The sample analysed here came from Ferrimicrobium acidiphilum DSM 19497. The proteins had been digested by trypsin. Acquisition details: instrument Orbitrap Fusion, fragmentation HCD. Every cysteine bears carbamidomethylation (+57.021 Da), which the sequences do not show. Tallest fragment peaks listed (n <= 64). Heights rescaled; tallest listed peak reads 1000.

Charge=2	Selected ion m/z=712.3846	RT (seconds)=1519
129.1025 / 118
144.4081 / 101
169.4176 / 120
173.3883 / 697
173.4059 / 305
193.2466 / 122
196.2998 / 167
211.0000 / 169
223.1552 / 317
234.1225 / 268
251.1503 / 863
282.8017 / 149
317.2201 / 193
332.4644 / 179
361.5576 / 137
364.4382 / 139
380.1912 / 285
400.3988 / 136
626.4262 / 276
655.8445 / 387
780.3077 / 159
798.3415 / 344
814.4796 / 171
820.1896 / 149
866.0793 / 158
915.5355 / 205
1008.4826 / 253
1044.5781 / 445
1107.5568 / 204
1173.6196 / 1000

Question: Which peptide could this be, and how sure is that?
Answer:
  LHEETGMPIVVAK (0.99)

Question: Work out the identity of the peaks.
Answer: 129.1025 y(1)-H2O+, 223.1552 a(2)+, 251.1503 b(2)+, 317.2201 y(3)+, 380.1912 b(3)+, 626.4262 y(6)+, 655.8445 y(12)++, 798.3415 b(7)+, 814.4796 y(8)+, 915.5355 y(9)+, 1008.4826 b(9)+, 1044.5781 y(10)+, 1107.5568 b(10)+, 1173.6196 y(11)+

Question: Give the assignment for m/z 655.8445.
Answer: m/z 655.8445 is assigned as y(12)++, that is, the last 12 residues (HEETGMPIVVAK), charge 2+.

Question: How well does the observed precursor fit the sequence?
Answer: The calculated m/z equals 712.3843; accordingly, the error equals +0.4 ppm.